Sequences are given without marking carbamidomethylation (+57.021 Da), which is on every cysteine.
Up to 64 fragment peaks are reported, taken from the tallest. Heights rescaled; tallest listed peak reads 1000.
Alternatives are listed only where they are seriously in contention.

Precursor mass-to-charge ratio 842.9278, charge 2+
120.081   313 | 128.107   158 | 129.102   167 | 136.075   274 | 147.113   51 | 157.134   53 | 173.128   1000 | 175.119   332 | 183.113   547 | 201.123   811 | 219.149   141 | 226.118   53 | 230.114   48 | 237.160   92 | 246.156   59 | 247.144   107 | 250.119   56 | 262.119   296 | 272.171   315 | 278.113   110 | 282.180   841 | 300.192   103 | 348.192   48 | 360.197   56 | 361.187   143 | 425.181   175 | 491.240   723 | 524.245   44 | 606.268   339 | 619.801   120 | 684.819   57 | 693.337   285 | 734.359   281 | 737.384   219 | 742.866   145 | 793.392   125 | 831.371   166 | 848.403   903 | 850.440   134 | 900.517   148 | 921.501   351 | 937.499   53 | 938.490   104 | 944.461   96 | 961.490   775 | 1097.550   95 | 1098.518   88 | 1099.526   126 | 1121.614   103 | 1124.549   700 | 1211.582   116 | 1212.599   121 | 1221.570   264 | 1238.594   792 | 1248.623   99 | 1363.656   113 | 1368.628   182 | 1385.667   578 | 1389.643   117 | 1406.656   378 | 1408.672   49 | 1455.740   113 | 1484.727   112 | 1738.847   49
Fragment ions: [(175.119, "y1"), (246.156, "y2"), (360.197, "y3"), (491.240, "y4"), (606.268, "y5"), (734.359, "y6"), (848.403, "y7"), (961.490, "y8"), (1124.549, "y9"), (1238.594, "y10"), (619.801, "y10++"), (1385.667, "y11"), (693.337, "y11++"), (1484.727, "y12"), (742.866, "y12++"), (793.392, "y13++"), (201.123, "b2"), (300.192, "b3"), (831.371, "y7-NH3"), (944.461, "y8-NH3"), (1221.570, "y10-NH3"), (1368.628, "y11-NH3"), (684.819, "y11-NH3++"), (183.113, "b2-H2O"), (282.180, "b3-H2O"), (173.128, "a2"), (219.149, "internal-VF-CO"), (247.144, "internal-VF"), (250.119, "internal-NY-CO"), (262.119, "internal-FN"), (278.113, "internal-NY"), (348.192, "internal-TVF"), (361.187, "internal-VFN"), (425.181, "internal-FNY"), (120.081, "Imm-F"), (136.075, "Imm-Y")]
Proposed sequence: VTVFNYINKDMNAR 0.99
Modified residues: none
Calculated monoisotopic mass: 1683.8403 Da
Precursor mass error: +0.5 ppm
Bond coverage: 13 of 13
Protein match: Uncharacterized protein (DPMN_187041, A0A9D4I8P9)
Residues: 852-865
Order not shown by the fragments: none

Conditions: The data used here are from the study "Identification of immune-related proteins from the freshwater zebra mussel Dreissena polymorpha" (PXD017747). Sample: Dreissena polymorpha. Protease for the digest: trypsin. The mass spectrometer used for acquisition was Q Exactive HF.